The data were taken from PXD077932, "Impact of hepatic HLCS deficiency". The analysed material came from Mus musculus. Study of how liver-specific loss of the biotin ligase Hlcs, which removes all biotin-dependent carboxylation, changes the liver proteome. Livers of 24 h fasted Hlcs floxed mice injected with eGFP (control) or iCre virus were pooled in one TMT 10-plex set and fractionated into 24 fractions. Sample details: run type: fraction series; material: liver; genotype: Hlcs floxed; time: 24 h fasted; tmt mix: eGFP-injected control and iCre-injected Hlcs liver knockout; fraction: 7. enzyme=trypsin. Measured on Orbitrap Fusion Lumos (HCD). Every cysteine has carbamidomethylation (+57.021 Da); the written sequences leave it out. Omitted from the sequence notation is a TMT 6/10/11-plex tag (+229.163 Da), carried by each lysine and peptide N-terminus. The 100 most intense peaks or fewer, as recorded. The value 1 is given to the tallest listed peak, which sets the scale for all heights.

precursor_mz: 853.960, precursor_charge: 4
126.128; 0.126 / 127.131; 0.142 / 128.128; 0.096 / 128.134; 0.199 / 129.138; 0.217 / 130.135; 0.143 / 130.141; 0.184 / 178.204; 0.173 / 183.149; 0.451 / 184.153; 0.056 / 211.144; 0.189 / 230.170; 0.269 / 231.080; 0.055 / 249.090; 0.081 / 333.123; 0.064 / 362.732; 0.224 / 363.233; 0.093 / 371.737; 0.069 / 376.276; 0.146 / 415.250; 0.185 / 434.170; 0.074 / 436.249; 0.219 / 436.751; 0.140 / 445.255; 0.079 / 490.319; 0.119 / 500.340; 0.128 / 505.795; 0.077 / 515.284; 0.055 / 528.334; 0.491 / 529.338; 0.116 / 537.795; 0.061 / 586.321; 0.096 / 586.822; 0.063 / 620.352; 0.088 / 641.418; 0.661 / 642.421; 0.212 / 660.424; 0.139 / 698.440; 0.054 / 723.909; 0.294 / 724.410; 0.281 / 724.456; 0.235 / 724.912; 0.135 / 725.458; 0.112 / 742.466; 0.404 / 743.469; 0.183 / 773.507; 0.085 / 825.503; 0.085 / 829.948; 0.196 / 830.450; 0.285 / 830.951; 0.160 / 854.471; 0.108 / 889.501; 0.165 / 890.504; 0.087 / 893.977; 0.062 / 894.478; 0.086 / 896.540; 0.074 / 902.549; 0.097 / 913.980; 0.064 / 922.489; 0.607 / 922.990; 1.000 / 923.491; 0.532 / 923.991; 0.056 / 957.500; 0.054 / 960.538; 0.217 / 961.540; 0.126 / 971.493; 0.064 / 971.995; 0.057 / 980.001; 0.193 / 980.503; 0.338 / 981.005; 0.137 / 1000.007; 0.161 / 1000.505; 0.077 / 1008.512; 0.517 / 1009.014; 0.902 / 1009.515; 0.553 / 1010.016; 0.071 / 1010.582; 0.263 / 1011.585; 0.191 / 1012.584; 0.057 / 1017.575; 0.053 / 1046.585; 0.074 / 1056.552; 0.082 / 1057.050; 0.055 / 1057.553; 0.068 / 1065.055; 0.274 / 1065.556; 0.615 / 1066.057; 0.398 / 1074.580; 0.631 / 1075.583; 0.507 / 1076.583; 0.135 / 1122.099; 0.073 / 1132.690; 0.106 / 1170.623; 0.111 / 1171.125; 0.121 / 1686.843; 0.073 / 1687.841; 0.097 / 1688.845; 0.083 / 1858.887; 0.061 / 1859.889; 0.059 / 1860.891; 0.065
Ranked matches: {"GQILTM(ox)ANPIIGN(deam)GGAPDTTARDELGLNK": 0.90}
Bonds covered: 20 of 28
Protein match: Carbamoyl-phosphate synthase [ammonia], mitochondrial (Cps1, Q8C196)
Location: 91-119
Organism: Mus musculus
Order not shown by the fragments: G1-Q2, P9-I10, G15-A16, P17-D18, T19-R22, G26-L27
Identified fragments: 126.128 reporter ion, 127.131 reporter ion, 128.128 reporter ion, 128.134 reporter ion, 129.138 reporter ion, 130.135 reporter ion, 130.141 reporter ion, 183.149 int. PI-CO, 184.153 int. PI-CO iso1, 211.144 int. PI, 230.170 whole tag, 231.080 int. TM(ox)-H2O, 249.090 int. TM(ox), 333.123 int. M(ox)AN, 376.276 y1+, 415.250 b2+, 434.170 int. TM(ox)AN, 490.319 y2+, 500.340 a3+, 528.334 b3+, 529.338 b3+ iso1, 641.418 b4+, 642.421 b4+ iso1, 660.424 y4+, 723.909 y11++, 724.410 y11++ iso1, 724.456 b5-H2O+, 724.912 y11++ iso2, 725.458 b5-H2O+ iso1, 742.466 b5+, 743.469 b5+ iso1, 773.507 y5+, 825.503 b6-CH4SO+, 829.948 y13++, 830.450 y13++ iso1, 830.951 y13++ iso2, 889.501 b6+, 890.504 b6+ iso1, 893.977 y15++, 894.478 y15++ iso1, 896.540 b7-CH4SO+, 902.549 y6+, 913.980 y16-NH3++, 922.489 y16++, 922.990 y16++ iso1, 923.491 y16++ iso2, 923.991 y16++ iso3, 960.538 b7+, 961.540 b7+ iso1, 971.493 y17-NH3++, 971.995 y17-NH3++ iso1, 980.001 y17++, 980.503 y17++ iso1, 981.005 y17++ iso2, 1000.007 y18-NH3++, 1000.505 y18-NH3++ iso1, 1008.512 y18++, 1009.014 y18++ iso1, 1009.515 y18++ iso2, 1010.016 y18++ iso3, 1010.582 b8-CH4SO+, 1011.585 b8-CH4SO+ iso1, 1012.584 b8-CH4SO+ iso2, 1017.575 y7+, 1046.585 a8+, 1065.055 y19++, 1065.556 y19++ iso1, 1066.057 y19++ iso2, 1074.580 b8+, 1075.583 b8+ iso1, 1076.583 b8+ iso2